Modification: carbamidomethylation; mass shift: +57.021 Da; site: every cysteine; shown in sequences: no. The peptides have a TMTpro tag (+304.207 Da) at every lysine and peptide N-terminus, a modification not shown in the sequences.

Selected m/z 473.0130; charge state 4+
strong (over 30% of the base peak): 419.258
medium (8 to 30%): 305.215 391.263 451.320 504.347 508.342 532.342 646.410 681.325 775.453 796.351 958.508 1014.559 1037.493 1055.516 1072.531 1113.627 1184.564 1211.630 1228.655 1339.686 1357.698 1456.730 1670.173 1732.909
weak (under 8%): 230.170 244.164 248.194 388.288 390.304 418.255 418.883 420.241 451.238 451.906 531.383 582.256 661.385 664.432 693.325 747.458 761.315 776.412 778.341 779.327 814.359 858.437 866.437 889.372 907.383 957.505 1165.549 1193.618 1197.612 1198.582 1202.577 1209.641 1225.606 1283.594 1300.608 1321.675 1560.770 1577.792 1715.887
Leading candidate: no reliable match
Precursor neutral mass: 1888.023 Da

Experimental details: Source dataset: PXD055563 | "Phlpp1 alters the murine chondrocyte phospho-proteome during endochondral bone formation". The biological material was derived from Mus musculus. The sample: material: chondrocytes; extract: total protein (unenriched); fraction: 07. The proteins were cleaved with trypsin. Data were collected on Orbitrap Fusion Lumos.